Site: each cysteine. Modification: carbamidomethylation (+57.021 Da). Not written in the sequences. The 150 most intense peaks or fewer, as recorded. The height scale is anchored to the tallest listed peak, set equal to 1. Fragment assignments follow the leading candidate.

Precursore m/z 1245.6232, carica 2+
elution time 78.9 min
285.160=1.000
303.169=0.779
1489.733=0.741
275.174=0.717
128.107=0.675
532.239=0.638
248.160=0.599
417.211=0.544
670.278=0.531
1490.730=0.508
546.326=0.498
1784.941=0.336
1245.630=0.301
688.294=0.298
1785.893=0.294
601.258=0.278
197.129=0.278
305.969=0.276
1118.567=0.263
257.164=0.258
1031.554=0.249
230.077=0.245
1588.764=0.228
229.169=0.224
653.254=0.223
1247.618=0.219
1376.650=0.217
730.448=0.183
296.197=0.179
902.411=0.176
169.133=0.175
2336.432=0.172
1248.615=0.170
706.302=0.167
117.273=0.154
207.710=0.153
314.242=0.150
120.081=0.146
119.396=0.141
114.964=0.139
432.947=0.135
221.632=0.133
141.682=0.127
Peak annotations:
Imm-F	120.081
a1	128.107
int PV-28	169.133
int PV	197.129
int ND	230.077
y2	248.160
a2	275.174
b2-18	285.160
int PVV	296.197
b2	303.169
b3	417.211
b4	532.239
y5	546.326
b5-18	601.258
b6-18	688.294
b6	706.302
y7	730.448
b8	902.411
y9	1031.554
y10	1118.567
y11	1247.618
y11 M+1	1248.615
y12	1376.650
y13	1489.733
y13 M+1	1490.730
y16	1784.941
Peptide candidates:
1. [Acetyl]-LFNDSSPVVLEESWDALNAITK (very likely)
Error: -0.3 ppm | Share of listed intensity explained: 74% | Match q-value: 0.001 | From protein: Stalled ribosome sensor GCN1 (GCN1, Q92616) | Residues: 2200-2221 | Species: Homo sapiens | Neutral mass: 2489.232 Da | Order not shown by the fragments: L1-F2, P7-V8, W14-D15, A16-L17, N18-I20, T21-K22

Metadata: The analysed material came from Homo sapiens. Experimental condition: run type: fraction series; material: kidney cortex biopsy, pooled; fraction: gel slice 04. The protease here was trypsin. These spectra were measured on Q Exactive HF.